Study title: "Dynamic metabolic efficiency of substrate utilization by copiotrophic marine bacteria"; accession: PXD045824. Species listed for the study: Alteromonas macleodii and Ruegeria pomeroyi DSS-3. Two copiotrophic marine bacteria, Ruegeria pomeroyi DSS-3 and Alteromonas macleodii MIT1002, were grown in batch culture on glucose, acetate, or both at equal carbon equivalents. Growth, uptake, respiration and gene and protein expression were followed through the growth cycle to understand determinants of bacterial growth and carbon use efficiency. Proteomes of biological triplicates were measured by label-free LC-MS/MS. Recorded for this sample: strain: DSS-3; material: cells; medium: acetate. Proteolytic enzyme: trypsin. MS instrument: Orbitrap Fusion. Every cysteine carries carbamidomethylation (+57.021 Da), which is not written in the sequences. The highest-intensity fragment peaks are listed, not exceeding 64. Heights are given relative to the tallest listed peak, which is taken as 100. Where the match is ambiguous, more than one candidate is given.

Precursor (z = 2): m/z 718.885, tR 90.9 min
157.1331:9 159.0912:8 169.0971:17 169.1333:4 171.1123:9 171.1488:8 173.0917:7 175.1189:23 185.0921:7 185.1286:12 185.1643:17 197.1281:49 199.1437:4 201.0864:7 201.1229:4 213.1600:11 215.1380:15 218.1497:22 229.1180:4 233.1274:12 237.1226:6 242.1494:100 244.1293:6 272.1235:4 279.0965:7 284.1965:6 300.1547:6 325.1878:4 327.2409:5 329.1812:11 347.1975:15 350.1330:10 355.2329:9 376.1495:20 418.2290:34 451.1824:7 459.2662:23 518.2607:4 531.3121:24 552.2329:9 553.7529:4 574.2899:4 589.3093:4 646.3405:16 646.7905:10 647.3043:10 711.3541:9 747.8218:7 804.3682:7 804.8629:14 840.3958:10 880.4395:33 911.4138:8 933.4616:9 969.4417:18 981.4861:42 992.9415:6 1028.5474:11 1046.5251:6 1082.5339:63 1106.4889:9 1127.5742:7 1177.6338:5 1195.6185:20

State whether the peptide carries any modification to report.
Negative.

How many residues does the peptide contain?
Number of residues: 14.

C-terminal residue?
Lysine, K.

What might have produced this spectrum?
AAVLTTYADIAEAK
Match confidence: 99%

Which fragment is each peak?
157.1331: internal IA-CO; 171.1123: internal AV; 173.0917: internal AE-CO; 185.1286: internal IA; 185.1643: internal VL-CO; 197.1281: internal LT-H2O; 201.0864: internal AE; 201.1229: y2-NH3; 213.1600: internal VL; 215.1380: internal LT; 218.1497: y2; 229.1180: internal DI; 242.1494: b3; 272.1235: internal AEA; 284.1965: internal AVL; 300.1547: internal ADI; 327.2409: a4; 329.1812: y3-H2O; 350.1330: internal YAD; 355.2329: b4; 418.2290: y4; 451.1824: internal TYAD; 531.3121: y5; 589.3093: y11-H2O++; 646.3405: y6; 880.4395: y8; 981.4861: y9; 1082.5339: y10; 1195.6185: y11

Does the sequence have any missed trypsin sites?
No missed sites.

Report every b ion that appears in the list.
b3 and b4.

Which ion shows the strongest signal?
m/z 242.1494 is b3: the first 3 residues (AAV), charge 1+.